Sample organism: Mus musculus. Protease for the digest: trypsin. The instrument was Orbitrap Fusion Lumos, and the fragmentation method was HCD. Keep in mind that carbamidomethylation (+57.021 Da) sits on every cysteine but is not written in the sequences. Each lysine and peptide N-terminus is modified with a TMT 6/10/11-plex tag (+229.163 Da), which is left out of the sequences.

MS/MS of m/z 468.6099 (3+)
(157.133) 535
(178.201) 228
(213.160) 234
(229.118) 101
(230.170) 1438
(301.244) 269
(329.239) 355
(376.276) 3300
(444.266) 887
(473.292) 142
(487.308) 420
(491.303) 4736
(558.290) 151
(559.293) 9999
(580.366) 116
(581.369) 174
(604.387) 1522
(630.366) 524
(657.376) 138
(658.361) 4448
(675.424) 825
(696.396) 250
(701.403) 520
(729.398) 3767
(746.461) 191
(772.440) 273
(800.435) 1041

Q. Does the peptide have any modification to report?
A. No reportable modification.

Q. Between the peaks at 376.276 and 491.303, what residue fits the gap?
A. Observed difference: 115.027. Matching residue: aspartate (D). Residue mass: 115.027.

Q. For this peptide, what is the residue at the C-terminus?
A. Lysine, symbol K.

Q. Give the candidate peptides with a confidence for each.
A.
1. VDDVAALDK (99%)

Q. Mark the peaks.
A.
229.118	internal LD
230.170	intact tag
301.244	a1+
329.239	b1+
376.276	y1+
444.266	b2+
473.292	y2-H2O+
491.303	y2+
559.293	b3+
604.387	y3+
630.366	a4+
658.361	b4+
675.424	y4+
701.403	a5+
729.398	b5+
746.461	y5+
772.440	a6+
800.435	b6+